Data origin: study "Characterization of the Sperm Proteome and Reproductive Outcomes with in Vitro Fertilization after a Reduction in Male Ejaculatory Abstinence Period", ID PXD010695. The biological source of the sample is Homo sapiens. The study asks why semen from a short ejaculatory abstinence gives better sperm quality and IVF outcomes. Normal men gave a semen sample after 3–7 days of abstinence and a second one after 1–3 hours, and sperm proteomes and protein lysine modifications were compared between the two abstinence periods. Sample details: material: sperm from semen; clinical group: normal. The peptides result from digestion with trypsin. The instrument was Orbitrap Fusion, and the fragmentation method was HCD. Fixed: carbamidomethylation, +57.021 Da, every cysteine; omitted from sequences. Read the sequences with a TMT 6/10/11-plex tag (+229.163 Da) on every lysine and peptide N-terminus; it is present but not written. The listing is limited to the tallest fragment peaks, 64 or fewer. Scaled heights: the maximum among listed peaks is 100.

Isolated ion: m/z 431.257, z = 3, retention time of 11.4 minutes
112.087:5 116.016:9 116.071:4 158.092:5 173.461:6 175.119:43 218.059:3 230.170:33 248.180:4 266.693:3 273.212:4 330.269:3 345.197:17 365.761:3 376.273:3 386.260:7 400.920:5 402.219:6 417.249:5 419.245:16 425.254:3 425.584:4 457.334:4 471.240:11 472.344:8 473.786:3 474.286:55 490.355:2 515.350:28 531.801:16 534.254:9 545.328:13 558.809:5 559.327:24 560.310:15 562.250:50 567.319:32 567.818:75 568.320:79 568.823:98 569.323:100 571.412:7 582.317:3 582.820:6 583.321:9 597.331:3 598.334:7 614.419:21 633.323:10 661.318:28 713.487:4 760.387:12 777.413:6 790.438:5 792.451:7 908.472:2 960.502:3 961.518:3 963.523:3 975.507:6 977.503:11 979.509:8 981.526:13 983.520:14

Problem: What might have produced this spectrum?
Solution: N[+0.9840]GCVVKR, probability 99%

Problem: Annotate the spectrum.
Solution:
ion	m/z
immonium R-NH3	112.087
y1-NH3	158.092
y1	175.119
whole tag	230.170
y2^2+	266.693
b1	345.197
y4^2+	365.761
b2	402.219
precursor-H2O^3+	425.254
precursor-NH3^3+	425.584
y6^2+	474.286
y2-NH3	515.350
a3	534.254
b6^2+	559.327
b3	562.250
y3-NH3	614.419
a4	633.323
b4	661.318
y4-NH3	713.487
b5	760.387

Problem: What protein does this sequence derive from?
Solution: Phospholipid hydroperoxide glutathione peroxidase GPX4 (GPX4, P36969), residues 173 to 179.

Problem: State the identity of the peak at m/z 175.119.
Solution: It is y1 at m/z 175.119: the last residue (R), charge 1+.

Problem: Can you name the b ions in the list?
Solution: b1, b2, b3, b4, b5 and b6.